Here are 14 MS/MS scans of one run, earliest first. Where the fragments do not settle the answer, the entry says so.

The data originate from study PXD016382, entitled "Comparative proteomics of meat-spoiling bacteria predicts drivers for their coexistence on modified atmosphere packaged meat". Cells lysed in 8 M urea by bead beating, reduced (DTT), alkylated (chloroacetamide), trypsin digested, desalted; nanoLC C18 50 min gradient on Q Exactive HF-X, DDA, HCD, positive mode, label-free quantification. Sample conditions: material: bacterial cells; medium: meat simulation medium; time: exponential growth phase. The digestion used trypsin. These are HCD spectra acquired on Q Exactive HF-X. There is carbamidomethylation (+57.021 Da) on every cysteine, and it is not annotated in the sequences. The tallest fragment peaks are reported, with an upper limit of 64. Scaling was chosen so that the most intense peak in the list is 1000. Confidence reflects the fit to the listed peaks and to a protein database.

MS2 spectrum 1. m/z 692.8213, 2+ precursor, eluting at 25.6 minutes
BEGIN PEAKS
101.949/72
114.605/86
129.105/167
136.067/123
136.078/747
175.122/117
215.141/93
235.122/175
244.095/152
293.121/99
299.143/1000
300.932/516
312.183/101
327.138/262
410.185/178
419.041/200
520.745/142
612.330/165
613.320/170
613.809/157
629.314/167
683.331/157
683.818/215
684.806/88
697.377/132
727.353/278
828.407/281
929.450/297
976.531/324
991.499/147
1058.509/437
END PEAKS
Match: YYETTN[Deamidated]SNVHR [85%]; else YYETTNSN[Deamidated]VHR [10%]
These differ only in where the modification sits.
Assigned peaks for the first candidate: a2 (299.143) | Imm-Y (136.078) | y9 (1058.509) | y8 (929.450) | y7 (828.407) | y6 (727.353) | b2 (327.138) | precursor-H2O++ (683.818) | y5 (612.330) | y9-H2O++ (520.745) | y1 (175.122) | y2 (312.183)

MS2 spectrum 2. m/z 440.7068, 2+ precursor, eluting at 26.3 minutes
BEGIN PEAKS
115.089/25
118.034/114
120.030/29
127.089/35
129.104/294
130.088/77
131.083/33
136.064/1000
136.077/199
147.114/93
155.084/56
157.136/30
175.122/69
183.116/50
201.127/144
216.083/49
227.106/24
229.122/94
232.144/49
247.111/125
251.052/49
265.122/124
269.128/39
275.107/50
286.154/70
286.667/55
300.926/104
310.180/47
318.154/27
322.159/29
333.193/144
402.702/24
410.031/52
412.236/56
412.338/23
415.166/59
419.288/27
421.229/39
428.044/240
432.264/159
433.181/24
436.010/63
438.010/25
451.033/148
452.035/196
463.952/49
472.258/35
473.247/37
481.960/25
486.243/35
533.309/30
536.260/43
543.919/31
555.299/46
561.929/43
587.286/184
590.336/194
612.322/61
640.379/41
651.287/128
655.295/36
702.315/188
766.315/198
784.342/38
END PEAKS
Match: LDDDVM[Oxidation]R with an M+1 precursor [90%]
Assigned peaks: y6 (766.315) | y6-CH4SO (702.315) | y5-CH4SO (587.286) | a2 (201.127) | y5 (651.287) | b2 (229.122) | y1 (175.122) | y4 (536.260) | y3 (421.229) | y4-CH4SO (472.258) | y2 (322.159)

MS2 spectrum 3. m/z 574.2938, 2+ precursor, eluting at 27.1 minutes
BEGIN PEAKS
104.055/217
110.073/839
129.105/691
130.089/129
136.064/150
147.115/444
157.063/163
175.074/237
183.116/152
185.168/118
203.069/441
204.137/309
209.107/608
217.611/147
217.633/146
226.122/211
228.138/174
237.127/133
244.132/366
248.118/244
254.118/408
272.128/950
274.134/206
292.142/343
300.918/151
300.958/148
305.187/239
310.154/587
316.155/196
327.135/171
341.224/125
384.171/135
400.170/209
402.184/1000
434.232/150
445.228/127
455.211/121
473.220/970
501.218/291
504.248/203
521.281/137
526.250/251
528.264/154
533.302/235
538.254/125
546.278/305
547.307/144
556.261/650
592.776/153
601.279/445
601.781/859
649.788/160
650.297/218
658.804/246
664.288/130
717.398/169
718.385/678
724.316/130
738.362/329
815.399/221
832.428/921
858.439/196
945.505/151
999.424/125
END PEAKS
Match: SDINGQVQ[Deamidated]SAK [98%]
Assigned peaks: y8 (832.428) | y1-H2O (129.105) | y7 (718.385) | y1 (147.115) | b2 (203.069) | y3 (305.187) | a2 (175.074) | y5 (533.302) | y8-NH3 (815.399) | b3 (316.155) | y4 (434.232) | y1-NH3 (130.089)

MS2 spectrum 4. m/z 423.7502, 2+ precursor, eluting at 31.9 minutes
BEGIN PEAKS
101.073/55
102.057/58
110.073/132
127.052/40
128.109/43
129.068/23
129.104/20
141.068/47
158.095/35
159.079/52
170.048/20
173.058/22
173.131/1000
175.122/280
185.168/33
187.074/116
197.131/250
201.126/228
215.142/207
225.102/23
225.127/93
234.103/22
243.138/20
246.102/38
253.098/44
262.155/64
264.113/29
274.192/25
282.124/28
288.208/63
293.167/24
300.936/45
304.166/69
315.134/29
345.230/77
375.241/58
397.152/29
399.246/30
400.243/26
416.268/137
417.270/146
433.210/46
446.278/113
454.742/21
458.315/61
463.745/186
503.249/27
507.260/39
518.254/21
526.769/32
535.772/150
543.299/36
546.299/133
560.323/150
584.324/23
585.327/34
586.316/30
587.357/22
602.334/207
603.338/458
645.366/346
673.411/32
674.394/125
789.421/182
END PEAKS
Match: TVVIEER with an M+1 precursor [95%]
Assigned peaks: a2 (173.131) | y5 (645.366) | y1 (175.122) | b2 (201.126) | y4 (546.299) | y2 (304.166) | Imm-E (102.057) | y3 (433.210) | y1-NH3 (158.095)

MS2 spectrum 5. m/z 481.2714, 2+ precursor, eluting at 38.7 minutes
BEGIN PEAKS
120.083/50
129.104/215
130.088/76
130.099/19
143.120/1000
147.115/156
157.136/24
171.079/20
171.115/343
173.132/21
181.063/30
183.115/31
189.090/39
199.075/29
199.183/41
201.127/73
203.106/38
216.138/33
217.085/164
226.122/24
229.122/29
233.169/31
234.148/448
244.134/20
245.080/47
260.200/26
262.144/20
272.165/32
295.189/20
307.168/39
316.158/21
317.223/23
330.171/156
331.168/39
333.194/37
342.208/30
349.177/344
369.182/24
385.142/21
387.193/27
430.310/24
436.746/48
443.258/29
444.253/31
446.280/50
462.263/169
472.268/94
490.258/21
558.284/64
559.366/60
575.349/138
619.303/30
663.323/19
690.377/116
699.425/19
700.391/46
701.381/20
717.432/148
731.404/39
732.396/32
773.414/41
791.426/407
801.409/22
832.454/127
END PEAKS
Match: AVTDIIN[Deamidated]SK [99%]
Assigned peaks: a2 (143.120) | y2 (234.148) | y7 (791.426) | y3 (349.177) | b2 (171.115) | y1-H2O (129.104) | y4 (462.263) | int(TD) (217.085) | y1 (147.115) | int(TDI) (330.171) | y5 (575.349) | y6 (690.377) | precursor-H2O++ (472.268) | y1-NH3 (130.088) | int(VT) (201.127) | y8-H2O++ (436.746) | y7-H2O (773.414) | y3-H2O (331.168) | int(TD-CO) (189.090) | y2-H2O (216.138) | b3 (272.165) | int(VT-H2O) (183.115) | y4-H2O (444.253) | int(DII) (342.208) | int(DI) (229.122) | int(TD-H2O) (199.075) | int(TDII) (443.258) | b4 (387.193) | b4-H2O (369.182) | int(VT-CO) (173.132)

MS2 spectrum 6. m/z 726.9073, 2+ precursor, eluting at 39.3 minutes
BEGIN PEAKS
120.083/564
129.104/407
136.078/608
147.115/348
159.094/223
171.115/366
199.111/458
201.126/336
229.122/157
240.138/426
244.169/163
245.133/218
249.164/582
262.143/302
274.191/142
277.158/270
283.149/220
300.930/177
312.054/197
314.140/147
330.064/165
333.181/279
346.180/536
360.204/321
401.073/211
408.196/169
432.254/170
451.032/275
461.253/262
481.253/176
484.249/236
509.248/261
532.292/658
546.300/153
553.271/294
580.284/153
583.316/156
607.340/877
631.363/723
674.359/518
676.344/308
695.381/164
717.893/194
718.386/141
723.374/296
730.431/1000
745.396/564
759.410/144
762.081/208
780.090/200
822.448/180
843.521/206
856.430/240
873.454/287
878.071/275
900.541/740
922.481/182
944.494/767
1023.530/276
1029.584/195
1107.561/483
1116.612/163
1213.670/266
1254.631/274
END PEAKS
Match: [Glu->pyro-Glu]-EKPSEGIVVATGAGR [65%]
Assigned peaks: y8 (730.431) | y13++ (607.340) | y10 (900.541) | y7 (631.363) | y6 (532.292) | b2 (240.138) | y4 (360.204) | b7 (723.374) | b5 (553.271) | y13 (1213.670) | y5 (461.253) | int(PSEGI) (484.249) | y9 (843.521) | y11 (1029.584) | precursor-H2O++ (717.893) | b8 (822.448) | a7 (695.381) | y12 (1116.612) | int(PSEGIV) (583.316) | int(PSE) (314.140) | precursor-NH3++ (718.386)

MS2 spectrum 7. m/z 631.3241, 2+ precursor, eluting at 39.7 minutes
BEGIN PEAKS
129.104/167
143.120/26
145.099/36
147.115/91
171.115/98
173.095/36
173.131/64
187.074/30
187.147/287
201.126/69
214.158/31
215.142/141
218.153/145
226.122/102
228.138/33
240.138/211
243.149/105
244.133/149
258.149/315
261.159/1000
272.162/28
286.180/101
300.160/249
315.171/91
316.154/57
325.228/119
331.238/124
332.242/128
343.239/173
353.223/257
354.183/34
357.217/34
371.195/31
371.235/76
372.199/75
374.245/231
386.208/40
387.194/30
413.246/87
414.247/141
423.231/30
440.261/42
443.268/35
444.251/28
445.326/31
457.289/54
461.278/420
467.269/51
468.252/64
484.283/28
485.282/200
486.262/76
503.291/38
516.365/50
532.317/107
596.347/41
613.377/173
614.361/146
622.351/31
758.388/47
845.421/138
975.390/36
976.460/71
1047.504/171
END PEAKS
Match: TIAMSSTD[Dehydrated]GLQR [15%]; else TIAMSST[Dehydrated]DGLQR [10%]; else TIAMSS[Dehydrated]TDGLQR [10%]
These differ only in where the modification sits.
Assigned peaks for the first candidate: a2 (187.147) | y10 (1047.504) | b2 (215.142) | y8 (845.421) | b3 (286.180) | y9 (976.460) | y7 (758.388)

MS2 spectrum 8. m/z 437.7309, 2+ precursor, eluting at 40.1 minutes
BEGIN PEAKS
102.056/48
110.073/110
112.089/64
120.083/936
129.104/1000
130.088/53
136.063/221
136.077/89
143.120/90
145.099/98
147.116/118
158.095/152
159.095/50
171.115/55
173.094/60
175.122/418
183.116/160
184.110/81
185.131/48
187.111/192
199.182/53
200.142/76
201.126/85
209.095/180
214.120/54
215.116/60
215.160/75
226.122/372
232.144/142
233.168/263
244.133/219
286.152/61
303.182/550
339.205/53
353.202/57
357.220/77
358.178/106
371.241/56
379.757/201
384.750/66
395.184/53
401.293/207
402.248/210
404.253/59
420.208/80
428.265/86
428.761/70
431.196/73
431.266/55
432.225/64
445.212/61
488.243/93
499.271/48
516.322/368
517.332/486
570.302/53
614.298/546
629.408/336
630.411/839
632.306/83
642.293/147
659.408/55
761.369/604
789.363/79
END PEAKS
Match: LFDD[Dehydrated]VAGR [75%]; else LFD[Dehydrated]DVAGR [15%]
These differ only in where the modification sits.
Assigned peaks for the first candidate: Imm-F (120.083) | y7 (761.369) | y3 (303.182) | y6 (614.298) | y1 (175.122) | a2 (233.168) | y4 (402.248) | y1-NH3 (158.095) | y2 (232.144) | b3-H2O (358.178) | Imm-R-NH3 (112.089) | y3-NH3 (286.152) | y2-NH3 (215.116) | y5 (499.271)

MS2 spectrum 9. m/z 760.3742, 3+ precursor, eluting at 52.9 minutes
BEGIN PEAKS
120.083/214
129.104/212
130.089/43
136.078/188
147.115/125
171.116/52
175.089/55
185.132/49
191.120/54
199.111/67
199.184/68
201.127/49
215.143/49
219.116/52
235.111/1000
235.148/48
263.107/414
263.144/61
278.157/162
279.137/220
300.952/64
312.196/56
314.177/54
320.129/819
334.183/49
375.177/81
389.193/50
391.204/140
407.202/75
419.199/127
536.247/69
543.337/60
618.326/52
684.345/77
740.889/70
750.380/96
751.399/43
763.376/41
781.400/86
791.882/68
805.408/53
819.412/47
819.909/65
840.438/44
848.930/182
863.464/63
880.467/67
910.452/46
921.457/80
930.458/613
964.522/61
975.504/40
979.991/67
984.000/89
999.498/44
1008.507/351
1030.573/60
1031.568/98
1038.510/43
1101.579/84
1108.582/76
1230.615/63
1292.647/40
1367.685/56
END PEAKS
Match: DFGVYSELHEHTITLEEMK with an M+1 precursor [99%]
Assigned peaks: a2 (235.111) | b3 (320.129) | y15++ (930.458) | b2 (263.107) | y17++ (1008.507) | Imm-F (120.083) | y1-H2O (129.104) | Imm-Y (136.078) | y14++ (848.930) | y2 (278.157) | a4 (391.204) | b4 (419.199) | y1 (147.115) | y6 (750.380) | y9 (1101.579) | y15-H2O++ (921.457) | y11++ (684.345) | y3 (407.202) | y12++ (740.889) | y4 (536.247) | y16++ (979.991) | y7 (863.464) | y10 (1230.615) | y8 (964.522) | int(VY) (263.144) | y11 (1367.685) | y13++ (805.408) | y3-H2O (389.193) | int(TI) (215.143) | int(VY-CO) (235.148) | y17-H2O++ (999.498) | y1-NH3 (130.089)

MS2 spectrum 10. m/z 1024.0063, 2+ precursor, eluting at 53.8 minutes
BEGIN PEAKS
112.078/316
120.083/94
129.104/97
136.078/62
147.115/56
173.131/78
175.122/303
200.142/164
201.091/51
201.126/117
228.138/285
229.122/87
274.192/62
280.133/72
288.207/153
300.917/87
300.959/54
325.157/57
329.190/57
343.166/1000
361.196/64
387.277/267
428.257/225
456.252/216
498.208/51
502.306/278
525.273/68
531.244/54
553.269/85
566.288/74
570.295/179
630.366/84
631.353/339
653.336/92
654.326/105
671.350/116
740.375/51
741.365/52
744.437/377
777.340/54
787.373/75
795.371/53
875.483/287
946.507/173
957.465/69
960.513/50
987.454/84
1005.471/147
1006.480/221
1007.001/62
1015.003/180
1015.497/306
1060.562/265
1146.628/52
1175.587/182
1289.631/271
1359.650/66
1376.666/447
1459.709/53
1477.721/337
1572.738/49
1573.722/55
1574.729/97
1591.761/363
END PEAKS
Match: K[Formyl]ADLNTSNDNAMLEDVIR [55%]; else [Formyl]-KADLNTSNDNAMLEDVIR [35%]
These differ only in where the modification sits.
Assigned peaks for the first candidate: b3 (343.166) | y12 (1376.666) | y6 (744.437) | y14 (1591.761) | y5 (631.353) | y13 (1477.721) | precursor-NH3++ (1015.497) | y1 (175.122) | y7 (875.483) | b2 (228.138) | y4 (502.306) | y11 (1289.631) | y3 (387.277) | y9 (1060.562) | a4 (428.257) | b4 (456.252) | y10 (1175.587) | precursor-H2O++ (1015.003) | b5 (570.295) | a2 (200.142) | y2 (288.207) | int(DL-CO) (201.126) | b6 (671.350) | b6-NH3 (654.326) | a1 (129.104) | y14-NH3 (1574.729) | b6-H2O (653.336) | int(DL) (229.122) | b5-NH3 (553.269) | b9 (987.454) | y14-H2O++ (787.373) | y12-NH3 (1359.650) | int(LNT) (329.190) | b3-H2O (325.157) | y13-H2O (1459.709) | b7-H2O (740.375)

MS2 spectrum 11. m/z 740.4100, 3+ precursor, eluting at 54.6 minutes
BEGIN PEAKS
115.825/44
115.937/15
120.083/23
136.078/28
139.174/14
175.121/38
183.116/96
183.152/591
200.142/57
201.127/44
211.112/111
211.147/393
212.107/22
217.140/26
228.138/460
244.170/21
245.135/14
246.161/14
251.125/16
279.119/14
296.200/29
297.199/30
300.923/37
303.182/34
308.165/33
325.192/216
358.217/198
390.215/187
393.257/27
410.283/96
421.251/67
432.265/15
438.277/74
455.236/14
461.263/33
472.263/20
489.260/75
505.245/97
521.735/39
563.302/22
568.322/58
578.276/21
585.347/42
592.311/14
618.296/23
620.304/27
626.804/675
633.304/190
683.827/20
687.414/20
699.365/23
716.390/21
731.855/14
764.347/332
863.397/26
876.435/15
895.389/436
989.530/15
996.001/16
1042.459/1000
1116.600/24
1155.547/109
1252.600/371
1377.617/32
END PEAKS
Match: MIEKYPNLITDNVLQEGIK with an M+1 precursor [45%]
Assigned peaks: Imm-Y (136.078) | a2 (217.140) | y10 (1116.600) | y6 (687.414) | b8 (989.530) | b7 (876.435) | b2 (245.135)

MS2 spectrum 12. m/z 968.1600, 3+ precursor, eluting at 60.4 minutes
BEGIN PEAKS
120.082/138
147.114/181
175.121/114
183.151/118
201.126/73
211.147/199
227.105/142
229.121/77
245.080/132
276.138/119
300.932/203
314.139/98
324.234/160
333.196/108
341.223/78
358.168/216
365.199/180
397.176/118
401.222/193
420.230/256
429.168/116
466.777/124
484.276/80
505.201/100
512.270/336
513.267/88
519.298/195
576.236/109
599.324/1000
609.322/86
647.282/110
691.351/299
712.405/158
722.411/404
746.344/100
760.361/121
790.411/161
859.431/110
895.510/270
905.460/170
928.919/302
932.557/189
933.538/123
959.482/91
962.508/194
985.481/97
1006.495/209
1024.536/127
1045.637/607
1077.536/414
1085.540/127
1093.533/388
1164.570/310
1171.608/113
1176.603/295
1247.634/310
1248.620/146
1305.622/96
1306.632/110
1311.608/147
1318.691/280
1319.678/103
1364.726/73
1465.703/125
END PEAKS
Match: INHFPIPLLPESTMM[Oxidation]ASTDVGDVSWK with an M+1 precursor [95%]
Assigned peaks: b9 (1045.637) | b6 (722.411) | y10 (1093.533) | b4 (512.270) | y11 (1164.570) | y17++ (928.919) | y6 (691.351) | y3 (420.230) | y9 (1006.495) | y4 (519.298) | b8 (932.557) | y1 (147.114) | b3 (365.199) | y8 (905.460) | y7 (790.411) | int(IPL) (324.234) | y12 (1311.608) | Imm-F (120.082) | b8++ (466.777) | y2 (333.196) | int(PES) (314.139) | b5 (609.322) | a4 (484.276)

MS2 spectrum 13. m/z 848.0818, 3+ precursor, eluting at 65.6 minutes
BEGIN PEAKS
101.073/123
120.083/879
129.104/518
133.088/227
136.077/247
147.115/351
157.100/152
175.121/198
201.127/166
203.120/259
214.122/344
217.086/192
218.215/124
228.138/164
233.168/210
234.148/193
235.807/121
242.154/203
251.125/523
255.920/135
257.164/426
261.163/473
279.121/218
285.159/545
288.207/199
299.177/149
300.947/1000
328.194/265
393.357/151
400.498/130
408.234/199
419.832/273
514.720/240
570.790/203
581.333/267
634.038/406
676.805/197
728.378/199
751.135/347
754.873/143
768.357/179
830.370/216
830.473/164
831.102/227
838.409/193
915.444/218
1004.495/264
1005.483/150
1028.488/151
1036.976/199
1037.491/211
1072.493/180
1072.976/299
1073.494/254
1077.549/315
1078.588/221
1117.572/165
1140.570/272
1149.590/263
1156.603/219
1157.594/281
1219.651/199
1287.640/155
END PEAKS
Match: GVGAIACSMWLDYLFESHSELR with an M+1 precursor [99%]
Assigned peaks: Imm-F (120.083) | b4 (285.159) | a2 (129.104) | a4 (257.164) | b3 (214.122) | y8 (1004.495) | Imm-Y (136.077) | int(GAI) (242.154) | y2 (288.207) | y6 (728.378) | y16++ (1036.976) | y1 (175.121) | y17++ (1072.493) | y9 (1117.572) | int(VGA) (228.138) | b2 (157.100) | y12++ (754.873)

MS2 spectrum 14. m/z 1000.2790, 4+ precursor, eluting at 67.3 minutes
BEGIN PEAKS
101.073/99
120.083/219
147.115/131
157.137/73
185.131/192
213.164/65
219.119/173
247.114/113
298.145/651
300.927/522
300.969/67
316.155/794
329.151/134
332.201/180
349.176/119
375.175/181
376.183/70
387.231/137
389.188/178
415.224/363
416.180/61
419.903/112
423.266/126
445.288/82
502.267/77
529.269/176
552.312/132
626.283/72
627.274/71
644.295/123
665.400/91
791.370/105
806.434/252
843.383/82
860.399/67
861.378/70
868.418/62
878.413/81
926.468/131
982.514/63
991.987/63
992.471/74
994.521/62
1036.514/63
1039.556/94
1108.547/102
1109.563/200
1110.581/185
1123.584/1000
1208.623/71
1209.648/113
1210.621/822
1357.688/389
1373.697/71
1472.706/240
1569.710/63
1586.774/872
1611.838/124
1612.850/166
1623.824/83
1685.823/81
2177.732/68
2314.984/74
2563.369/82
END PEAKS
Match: LAFLDAEYLSEFEKVENTTAIPYQLALGDLHEEVK with an M+2 precursor [85%]
Assigned peaks: b10 (1123.584) | y14++ (806.434) | Imm-F (120.083) | b2 (185.131) | b3 (332.201) | int(PYQ) (389.188) | int(TTAI) (387.231) | y1 (147.115) | y8 (926.468) | Imm-Q (101.073) | y9 (1039.556) | b4 (445.288) | a2 (157.137)